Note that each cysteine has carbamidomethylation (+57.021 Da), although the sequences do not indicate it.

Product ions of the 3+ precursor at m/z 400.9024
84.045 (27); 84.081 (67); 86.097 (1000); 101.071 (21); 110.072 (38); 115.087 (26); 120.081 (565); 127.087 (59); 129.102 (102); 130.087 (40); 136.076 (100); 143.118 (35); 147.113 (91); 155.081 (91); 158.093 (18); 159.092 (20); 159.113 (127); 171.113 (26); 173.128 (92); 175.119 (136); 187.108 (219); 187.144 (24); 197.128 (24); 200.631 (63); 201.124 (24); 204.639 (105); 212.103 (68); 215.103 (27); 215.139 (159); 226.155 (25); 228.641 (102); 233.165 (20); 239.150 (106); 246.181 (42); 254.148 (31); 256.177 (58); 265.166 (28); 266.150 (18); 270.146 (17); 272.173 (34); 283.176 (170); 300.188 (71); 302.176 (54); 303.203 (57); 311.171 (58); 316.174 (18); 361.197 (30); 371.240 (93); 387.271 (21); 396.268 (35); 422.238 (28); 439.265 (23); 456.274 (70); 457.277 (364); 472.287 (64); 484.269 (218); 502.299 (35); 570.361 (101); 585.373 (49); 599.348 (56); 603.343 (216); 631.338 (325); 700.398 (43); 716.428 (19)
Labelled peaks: 147.11 = y1; 246.18 = y2; 303.20 = y3; 200.63 = y4^2+; 457.28 = y5; 570.36 = y6; 256.18 = b2; 484.27 = b4; 631.34 = b5; 316.17 = b5^2+; 129.10 = y1-18; 130.09 = y1-17; 700.40 = y7-17; 239.15 = b2-17; 120.08 = b2-17^2+; 456.27 = a4; 603.34 = a5; 127.09 = internal GP-28; 143.12 = internal IG-28; 155.08 = internal GP; 171.11 = internal IG; 212.10 = internal GPG; 254.15 = internal PGV; 311.17 = internal GPGV; 84.08 = K-17 immonium; 86.10 = L/I immonium
First choice: VRPMFIGPGVK [0.99]
Modified residues: none; Formula: C56H93N15O12S; Theoretical neutral mass: 1199.6849 Da; Precursor error: +0.4 ppm; From protein: Type III pantothenate kinase (coaX, Q1D4U7); Protein positions: 83-93; Neutral mass: 1199.685 Da; Stretches of unproven order: V1-R2, P3-M4

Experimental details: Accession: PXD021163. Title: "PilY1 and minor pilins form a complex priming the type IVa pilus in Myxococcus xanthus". Sample species: Myxococcus xanthus DK 1622. Sample details: strain: DK1622 derivative. Protease used: trypsin. Spectrometer: Q Exactive.